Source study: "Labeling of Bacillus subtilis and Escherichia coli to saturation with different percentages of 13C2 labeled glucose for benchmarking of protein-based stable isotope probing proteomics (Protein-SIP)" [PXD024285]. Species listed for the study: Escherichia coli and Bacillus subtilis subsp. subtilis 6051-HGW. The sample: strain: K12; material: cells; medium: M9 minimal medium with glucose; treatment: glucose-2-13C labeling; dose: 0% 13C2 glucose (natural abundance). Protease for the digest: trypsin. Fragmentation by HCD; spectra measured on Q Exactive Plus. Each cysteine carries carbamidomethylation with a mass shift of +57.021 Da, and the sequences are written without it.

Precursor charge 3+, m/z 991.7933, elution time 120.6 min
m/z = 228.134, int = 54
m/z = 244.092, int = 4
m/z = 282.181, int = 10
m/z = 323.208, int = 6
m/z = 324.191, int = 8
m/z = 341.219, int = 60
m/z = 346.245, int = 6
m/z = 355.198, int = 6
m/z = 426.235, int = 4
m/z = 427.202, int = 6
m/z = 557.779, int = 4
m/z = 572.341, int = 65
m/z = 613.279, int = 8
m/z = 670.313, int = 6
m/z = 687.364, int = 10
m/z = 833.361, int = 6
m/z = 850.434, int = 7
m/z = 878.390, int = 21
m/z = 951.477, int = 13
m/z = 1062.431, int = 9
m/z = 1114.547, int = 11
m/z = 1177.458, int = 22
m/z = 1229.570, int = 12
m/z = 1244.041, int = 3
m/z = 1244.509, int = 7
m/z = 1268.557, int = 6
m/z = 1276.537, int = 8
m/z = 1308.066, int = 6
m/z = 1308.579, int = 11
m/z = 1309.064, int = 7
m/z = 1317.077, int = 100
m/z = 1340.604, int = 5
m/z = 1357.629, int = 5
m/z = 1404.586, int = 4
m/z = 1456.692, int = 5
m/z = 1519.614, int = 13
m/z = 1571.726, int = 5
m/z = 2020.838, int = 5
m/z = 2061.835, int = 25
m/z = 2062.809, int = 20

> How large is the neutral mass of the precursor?
It comes to 2972.358 Da, via (m/z − 1.00728) × 3.

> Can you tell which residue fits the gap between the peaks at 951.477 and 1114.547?
With a residue mass of 163.063, tyrosine (Y) matches the gap of 163.070.

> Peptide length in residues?
Number of residues: 25.

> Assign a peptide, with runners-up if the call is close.
NLIPPTMWGYNDDVQDYTYDPEKAK [0.99]

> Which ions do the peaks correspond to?
- 228.134: b2
- 244.092: int QD
- 323.208: b3-18
- 324.191: b3-17
- 341.219: b3
- 346.245: y3
- 355.198: int PEK
- 426.235: int PEKA
- 427.202: int PPTM
- 557.779: y9(2+)
- 572.341: y5
- 613.279: int PPTMW
- 670.313: y11-18(2+)
- 687.364: y6
- 850.434: y7
- 878.390: y22(3+)
- 951.477: y8
- 1114.547: y9
- 1229.570: y10
- 1268.557: y21(2+)
- 1308.066: y22-18(2+)
- 1308.579: y22-17(2+)
- 1317.077: y22(2+)
- 1340.604: y11-17
- 1357.629: y11
- 1456.692: y12
- 1571.726: y13